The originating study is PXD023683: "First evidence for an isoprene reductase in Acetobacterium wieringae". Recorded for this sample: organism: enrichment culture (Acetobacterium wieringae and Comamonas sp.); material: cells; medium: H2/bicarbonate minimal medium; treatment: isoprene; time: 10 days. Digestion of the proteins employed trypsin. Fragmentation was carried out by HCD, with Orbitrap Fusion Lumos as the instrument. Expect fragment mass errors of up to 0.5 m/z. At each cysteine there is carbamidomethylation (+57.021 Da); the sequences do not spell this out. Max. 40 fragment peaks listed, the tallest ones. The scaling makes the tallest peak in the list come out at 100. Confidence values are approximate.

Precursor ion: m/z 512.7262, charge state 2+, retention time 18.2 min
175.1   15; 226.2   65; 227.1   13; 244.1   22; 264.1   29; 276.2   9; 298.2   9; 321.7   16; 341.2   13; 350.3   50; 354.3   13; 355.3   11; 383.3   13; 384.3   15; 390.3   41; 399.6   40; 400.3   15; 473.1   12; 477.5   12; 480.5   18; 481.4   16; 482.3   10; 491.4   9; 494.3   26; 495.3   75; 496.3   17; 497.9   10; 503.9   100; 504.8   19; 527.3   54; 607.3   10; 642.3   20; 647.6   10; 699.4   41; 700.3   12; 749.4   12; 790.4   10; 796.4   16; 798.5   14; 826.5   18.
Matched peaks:
503.9 → prec-H2O(2+)
527.3 → y(4)
350.3 → y(6)(2+)
699.4 → y(6)
390.3 → y(3)
642.3 → y(5)
321.7 → y(5)(2+)
175.1 → y(1)
798.5 → y(7)
227.1 → b(2)
383.3 → b(4)
749.4 → b(7)
700.3 → y(6) 13C
607.3 → a(6)
276.2 → y(2)
298.2 → a(3)
Peptide candidates:
  (-17.03)-QDVGDHNTR [confident, 99%]
Precursor error: +0.8 ppm; Intensity explained: 46%; Bond coverage: 7 of 8; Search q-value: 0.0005; Residues whose order the peaks leave open: Q1-D2